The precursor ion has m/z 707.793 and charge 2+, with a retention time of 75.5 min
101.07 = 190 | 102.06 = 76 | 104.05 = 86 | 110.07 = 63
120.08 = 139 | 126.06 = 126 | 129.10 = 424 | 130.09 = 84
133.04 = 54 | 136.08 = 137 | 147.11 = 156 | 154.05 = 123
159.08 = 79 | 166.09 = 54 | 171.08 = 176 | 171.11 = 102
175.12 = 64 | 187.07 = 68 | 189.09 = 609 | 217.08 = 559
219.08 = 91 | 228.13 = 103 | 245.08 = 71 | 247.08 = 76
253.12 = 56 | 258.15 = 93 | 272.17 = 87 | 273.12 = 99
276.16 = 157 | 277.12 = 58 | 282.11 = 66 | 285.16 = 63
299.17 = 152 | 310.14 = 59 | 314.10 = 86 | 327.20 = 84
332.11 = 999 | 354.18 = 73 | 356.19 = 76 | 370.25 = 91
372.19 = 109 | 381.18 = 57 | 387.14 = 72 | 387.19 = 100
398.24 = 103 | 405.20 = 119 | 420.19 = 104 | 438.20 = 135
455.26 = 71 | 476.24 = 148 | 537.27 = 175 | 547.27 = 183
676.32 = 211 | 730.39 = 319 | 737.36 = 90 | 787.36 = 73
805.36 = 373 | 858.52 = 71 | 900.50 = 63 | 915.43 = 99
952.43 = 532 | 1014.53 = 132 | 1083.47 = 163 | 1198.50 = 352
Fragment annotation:
332.11 b3
189.09 a2
217.08 b2
952.43 y8
129.10 y1-H2O
805.36 y7
1198.50 y10
676.32 y6
547.27 y5
1083.47 y9
276.16 y2
147.11 y1
476.24 y4
120.08 imm(F)
405.20 y3
258.15 y2-H2O
219.08 int. DM-CO
104.05 imm(M)
314.10 b3-H2O
130.09 y1-NH3
102.06 imm(E)
247.08 int. DM
787.36 y7-H2O
245.08 int. ED
277.12 int. FE
Candidate: SEDMFEEAAEEK
Reliability: very strong, 99%
Explained intensity: 60%; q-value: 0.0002; Protein match: Large ribosomal subunit protein eL6 (NEMVEDRAFT_v1g236919, A7S4S4); Neutral mass: 1413.571 Da; Residues whose order the peaks leave open: S1-E2

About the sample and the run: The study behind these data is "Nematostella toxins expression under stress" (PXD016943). Sample organism: Nematostella vectensis. Sample details: material: whole polyps (3 females pooled); strain: North Carolina population; treatment: control (20 °C, normal conditions). The protease used was trypsin. Fragmentation was carried out by HCD, with Q Exactive as the instrument.